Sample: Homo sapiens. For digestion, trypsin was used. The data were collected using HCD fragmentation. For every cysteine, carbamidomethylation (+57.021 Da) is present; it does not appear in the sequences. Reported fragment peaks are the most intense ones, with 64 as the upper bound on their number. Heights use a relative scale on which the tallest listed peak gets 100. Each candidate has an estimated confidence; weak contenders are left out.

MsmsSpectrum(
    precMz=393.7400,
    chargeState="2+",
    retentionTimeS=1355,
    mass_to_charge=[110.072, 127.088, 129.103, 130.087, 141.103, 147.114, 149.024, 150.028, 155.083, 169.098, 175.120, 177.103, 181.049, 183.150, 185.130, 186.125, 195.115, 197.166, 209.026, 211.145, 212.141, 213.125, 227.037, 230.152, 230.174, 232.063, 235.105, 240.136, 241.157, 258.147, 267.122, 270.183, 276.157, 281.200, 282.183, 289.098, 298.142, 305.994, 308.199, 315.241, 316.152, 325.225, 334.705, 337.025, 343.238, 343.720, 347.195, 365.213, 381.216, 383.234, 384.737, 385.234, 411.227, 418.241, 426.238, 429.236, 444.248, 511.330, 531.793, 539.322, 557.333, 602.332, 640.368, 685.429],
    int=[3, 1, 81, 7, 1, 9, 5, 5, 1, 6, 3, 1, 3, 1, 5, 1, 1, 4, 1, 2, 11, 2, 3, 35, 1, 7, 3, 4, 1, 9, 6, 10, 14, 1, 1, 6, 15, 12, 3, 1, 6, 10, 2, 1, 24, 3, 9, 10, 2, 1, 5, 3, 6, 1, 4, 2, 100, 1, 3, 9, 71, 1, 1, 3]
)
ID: TKIPAEK
Confidence in the match: 0.90
Modifications: none; Chemical formula: C35H63N9O11; Calculated mass: 785.4647 Da; Protein: G2 and S phase-expressed protein 1 (GTSE1, Q9NYZ3); Species: Homo sapiens; Precursor neutral mass: 785.465 Da; Order not fixed by the main ion series: none
Matched peaks:
mz,ion
147.114,y1
276.157,y2
347.195,y3
444.248,y4
557.333,y5
685.429,y6
230.152,b2
343.238,b3
511.330,b5
640.368,b6
129.103,y1-H2O
130.087,y1-NH3
258.147,y2-H2O
426.238,y4-H2O
539.322,y5-H2O
334.705,y6-NH3++
212.141,b2-H2O
213.125,b2-NH3
325.225,b3-H2O
315.241,a3
384.737,p-H2O++
141.103,int(PA-CO)
169.098,int(PA)
183.150,int(IP-CO)
211.145,int(IP)
282.183,int(IPA)
298.142,int(PAE)
411.227,int(IPAE)